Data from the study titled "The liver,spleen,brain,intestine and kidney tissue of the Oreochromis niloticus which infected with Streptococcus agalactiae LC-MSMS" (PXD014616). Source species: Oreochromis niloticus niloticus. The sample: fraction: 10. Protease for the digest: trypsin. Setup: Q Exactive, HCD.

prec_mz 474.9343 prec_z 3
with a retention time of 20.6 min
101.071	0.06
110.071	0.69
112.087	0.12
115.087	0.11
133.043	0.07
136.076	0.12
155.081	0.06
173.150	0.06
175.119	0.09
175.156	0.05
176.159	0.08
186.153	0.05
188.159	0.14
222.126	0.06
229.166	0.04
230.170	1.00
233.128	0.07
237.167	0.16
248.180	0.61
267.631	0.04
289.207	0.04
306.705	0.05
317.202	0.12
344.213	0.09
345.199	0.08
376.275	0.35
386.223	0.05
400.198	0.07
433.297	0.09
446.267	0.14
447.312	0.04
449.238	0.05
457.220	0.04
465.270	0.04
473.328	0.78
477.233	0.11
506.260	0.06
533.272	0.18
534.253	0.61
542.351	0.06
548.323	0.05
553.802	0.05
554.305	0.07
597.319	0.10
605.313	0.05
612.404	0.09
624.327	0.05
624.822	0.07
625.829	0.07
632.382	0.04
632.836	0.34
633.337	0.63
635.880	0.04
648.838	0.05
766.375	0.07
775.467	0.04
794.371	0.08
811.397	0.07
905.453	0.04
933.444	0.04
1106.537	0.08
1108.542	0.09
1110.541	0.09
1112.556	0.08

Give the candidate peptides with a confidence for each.
- [TMT6plex]-SC[Carbamidomethyl]GPYRPK[TMT6plex] - 99%

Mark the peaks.
376.275 y_1, 473.328 y_2, 237.167 y_2^2, 553.802 y_7^2, 317.202 b_1, 477.233 b_2, 534.253 b_3, 794.371 b_5, 612.404 y_3-NH3, 306.705 y_3-NH3^2, 775.467 y_4-NH3, 465.270 y_6-NH3^2, 933.444 b_6-NH3, 289.207 a_1, 449.238 a_2, 506.260 a_3, 766.375 a_5, 112.087 immonium R-NH3, 133.043 immonium C(cam), 136.076 immonium Y, 230.170 intact tag, 554.305 y_7^2 iso1

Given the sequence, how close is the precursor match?
Calculation gives m/z 474.9358, hence an error of -3.1 ppm.

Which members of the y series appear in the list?
y1, y2 and y7.

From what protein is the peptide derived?
N(4)-(Beta-N-acetylglucosaminyl)-L-asparaginase (AGA, I3IXZ2), residues 172 to 179.